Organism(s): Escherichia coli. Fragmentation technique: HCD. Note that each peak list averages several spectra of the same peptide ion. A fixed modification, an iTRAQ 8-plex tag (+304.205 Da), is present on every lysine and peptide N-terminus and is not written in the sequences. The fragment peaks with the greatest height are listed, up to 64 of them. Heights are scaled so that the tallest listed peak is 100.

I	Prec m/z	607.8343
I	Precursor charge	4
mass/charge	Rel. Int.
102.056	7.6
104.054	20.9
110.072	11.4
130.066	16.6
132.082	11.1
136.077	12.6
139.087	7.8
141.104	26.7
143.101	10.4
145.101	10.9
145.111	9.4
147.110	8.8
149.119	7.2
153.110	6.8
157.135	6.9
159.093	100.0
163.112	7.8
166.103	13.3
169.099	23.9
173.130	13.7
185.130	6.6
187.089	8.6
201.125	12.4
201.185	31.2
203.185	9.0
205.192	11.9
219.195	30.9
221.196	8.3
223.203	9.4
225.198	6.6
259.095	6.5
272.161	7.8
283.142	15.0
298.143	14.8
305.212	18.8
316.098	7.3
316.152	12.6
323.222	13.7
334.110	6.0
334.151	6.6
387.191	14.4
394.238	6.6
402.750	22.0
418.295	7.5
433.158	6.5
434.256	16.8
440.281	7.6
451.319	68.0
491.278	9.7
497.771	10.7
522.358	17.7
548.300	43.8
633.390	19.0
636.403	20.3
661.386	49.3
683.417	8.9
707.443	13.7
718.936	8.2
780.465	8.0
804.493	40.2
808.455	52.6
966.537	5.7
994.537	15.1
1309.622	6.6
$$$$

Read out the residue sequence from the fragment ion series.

The precursor at m/z 607.8343 with charge 4+ has a neutral mass of 2427.308 Da.

Reading the y ions from the C-terminus, with water plus a proton (19.018) as the start:
y1 451.319: +432.301 = K(+304.21)
y2 522.358: +71.039 = A
y3 636.403: +114.045 = N
y4 707.443: +71.040 = A
y5 804.493: +97.050 = P
MH+ minus the last y ion: 1623.82 = a stretch of undetermined residues

The b-ion series, read from the N-terminus, with a start of 1.007 (one proton):
b1 434.256: +433.249 = E with the terminal +304.21
b2 491.278: +57.022 = G
b3 548.300: +57.022 = G
b4 661.386: +113.086 = L/I
b5 808.455: +147.069 = F
b6 994.537: +186.082 = W

Across the two ladders, b 994.537 to the complement of y 804.493: 630.29 = a stretch of undetermined residues

From these steps alone: EGGLFW[630.29]PANAK. Read L as L or I.

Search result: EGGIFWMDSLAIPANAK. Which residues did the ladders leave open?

MDSLAI weighs 630.305, for the gap of 630.29.
Total: 2427.308 Da calculated, 2427.308 Da from the precursor.

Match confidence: near certain
Annotated peaks: 102.056 immonium E; 104.054 immonium M; 141.104 internal-PA-CO; 157.135 internal-LA-CO; 159.093 immonium W; 169.099 internal-PA; 173.130 internal-SL-CO; 185.130 internal-LA; 201.125 internal-SL; 272.161 internal-SLA; 283.142 internal-PAN; 298.143 internal-DSL-H2O; 305.212 whole tag; 316.098 internal-MDS-H2O; 316.152 internal-DSL; 334.110 internal-MDS; 334.151 internal-FW; 387.191 internal-DSLA; 394.238 y5-NH3(2+); 402.750 y5(2+); 433.158 internal-WMD; 434.256 b1; 451.319 y1; 491.278 b2; 522.358 y2; 548.300 b3; 633.390 a4; 636.403 y3; 661.386 b4; 707.443 y4; 780.465 a5; 804.493 y5; 808.455 b5; 966.537 a6; 994.537 b6; 1309.622 b9-H2O